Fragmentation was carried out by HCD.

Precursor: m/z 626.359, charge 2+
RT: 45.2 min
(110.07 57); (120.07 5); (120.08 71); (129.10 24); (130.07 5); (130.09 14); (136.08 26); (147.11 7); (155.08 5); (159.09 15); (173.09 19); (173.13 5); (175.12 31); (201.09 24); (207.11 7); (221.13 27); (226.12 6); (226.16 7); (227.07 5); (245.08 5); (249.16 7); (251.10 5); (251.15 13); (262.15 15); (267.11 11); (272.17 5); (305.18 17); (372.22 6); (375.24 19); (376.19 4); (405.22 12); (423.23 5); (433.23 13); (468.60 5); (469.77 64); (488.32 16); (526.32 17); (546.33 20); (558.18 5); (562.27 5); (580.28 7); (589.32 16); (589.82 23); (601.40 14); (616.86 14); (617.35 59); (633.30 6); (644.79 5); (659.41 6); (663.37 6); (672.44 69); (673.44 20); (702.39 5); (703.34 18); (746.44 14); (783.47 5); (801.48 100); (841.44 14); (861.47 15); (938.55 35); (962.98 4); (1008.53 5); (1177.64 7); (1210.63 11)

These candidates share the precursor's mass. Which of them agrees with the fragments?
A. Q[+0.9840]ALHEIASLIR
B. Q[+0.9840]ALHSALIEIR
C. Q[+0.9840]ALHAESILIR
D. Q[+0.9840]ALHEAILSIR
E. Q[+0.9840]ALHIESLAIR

D, peptide Q[+0.9840]ALHEAILSIR. The b and y ions that match come to 9 for A, 6 for B, 7 for C, 11 for D and 6 for E.

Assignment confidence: 99%
Assigned peaks: 175.12 (y1) | 375.24 (y3) | 488.32 (y4) | 601.40 (y5) | 672.44 (y6) | 801.48 (y7) | 938.55 (y8) | 469.77 (y8(2+)) | 526.32 (y9(2+)) | 201.09 (b2) | 580.28 (b5) | 783.47 (y7-H2O) | 433.23 (b4-H2O) | 562.27 (b5-H2O) | 633.30 (b6-H2O) | 173.09 (a2) | 617.35 (p-H2O(2+)) | 251.15 (int. LH) | 267.11 (int. HE) | 110.07 (immonium H)